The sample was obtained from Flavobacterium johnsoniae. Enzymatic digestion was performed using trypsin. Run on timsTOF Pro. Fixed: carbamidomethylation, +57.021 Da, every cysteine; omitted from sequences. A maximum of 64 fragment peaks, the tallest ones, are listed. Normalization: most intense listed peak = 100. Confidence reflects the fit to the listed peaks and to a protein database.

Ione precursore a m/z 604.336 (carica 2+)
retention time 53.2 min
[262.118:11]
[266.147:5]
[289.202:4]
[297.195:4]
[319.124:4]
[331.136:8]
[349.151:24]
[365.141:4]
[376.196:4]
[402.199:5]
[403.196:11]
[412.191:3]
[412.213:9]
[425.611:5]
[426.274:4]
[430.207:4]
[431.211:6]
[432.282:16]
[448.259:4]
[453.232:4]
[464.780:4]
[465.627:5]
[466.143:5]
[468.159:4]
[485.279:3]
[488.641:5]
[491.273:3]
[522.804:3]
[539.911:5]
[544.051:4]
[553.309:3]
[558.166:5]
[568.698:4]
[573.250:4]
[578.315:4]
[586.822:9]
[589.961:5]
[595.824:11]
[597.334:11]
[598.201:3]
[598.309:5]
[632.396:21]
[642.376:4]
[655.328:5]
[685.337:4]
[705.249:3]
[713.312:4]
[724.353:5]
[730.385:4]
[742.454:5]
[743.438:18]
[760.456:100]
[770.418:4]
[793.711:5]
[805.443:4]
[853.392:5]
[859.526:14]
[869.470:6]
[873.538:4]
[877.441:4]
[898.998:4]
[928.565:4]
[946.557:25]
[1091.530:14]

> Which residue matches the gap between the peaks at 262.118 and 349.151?
The gap amounts to 87.033; the matching residue is serine (S) at residue mass 87.032.

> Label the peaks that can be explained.
432.282 -> y4, 632.396 -> y6 +SI, 760.456 -> y7 +Q, 859.526 -> y8 +V, 946.557 -> y9 +S, 262.118 -> b2 +FN, 349.151 -> b3 +S, 877.441 -> b8, 464.780 -> y9-H2O 2+, 331.136 -> b3-H2O, 430.207 -> b4-H2O, 595.824 -> prec-NH3 2+, 402.199 -> int SVQS

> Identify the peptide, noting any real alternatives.
FNSVQSITLAK (prob. 0.99)

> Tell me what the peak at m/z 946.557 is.
Ion: y9. m/z: 946.557. Corresponds to the last 9 residues (SVQSITLAK), charge 1+.